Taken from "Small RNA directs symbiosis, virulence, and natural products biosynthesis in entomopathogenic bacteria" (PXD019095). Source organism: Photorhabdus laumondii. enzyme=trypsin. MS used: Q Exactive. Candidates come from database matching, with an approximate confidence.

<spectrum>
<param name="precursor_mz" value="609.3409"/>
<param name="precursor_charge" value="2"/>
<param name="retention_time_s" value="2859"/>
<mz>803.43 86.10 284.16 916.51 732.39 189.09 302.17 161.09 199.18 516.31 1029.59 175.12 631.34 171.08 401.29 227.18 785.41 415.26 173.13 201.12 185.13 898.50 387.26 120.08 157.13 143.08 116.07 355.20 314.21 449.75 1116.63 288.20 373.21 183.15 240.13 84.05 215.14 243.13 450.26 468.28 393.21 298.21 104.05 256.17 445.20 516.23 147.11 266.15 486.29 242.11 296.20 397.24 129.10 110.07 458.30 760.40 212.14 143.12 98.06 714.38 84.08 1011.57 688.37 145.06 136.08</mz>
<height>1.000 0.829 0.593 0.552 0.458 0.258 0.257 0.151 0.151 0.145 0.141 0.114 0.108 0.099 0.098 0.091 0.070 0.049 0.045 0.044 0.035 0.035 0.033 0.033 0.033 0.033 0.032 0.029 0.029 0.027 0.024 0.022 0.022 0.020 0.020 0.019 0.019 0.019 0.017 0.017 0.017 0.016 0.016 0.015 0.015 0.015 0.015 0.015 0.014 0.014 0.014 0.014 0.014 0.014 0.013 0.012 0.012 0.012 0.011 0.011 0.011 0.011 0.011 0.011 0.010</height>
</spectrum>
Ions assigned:
ion	m/z
L/I immonium	86.10
LA-CO internal	157.13
a2+	161.09
b2-H2O+	171.08
SL-CO internal	173.13
y1+	175.12
LA internal	185.13
b2+	189.09
LL-CO internal	199.18
SL internal	201.12
LL internal	227.18
b3-H2O+	284.16
y2+	288.20
SLL-H2O internal	296.20
LLA internal	298.21
b3+	302.17
SLL internal	314.21
a4+	387.26
y7-H2O++	393.21
b4-H2O+	397.24
y3+	401.29
b4+	415.26
TDDL internal	445.20
y8-H2O++	449.75
y8-H2O++ 13C	450.26
a5+	458.30
b5-H2O+	468.28
b5+	486.29
y4+	516.31
y5+	631.34
y6-H2O+	714.38
y6+	732.39
y7-H2O+	785.41
y7+	803.43
y8-H2O+	898.50
y8+	916.51
y9+	1029.59
y10+	1116.63
Peptide candidates:
1) TSLLATDDLIR - 0.99
Mods: none | Chemical formula: C52H92N14O19 | Precursor mass error: +0.8 ppm | Bonds covered: 10 of 10 | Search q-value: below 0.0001 | Precursor neutral mass: 1216.667 Da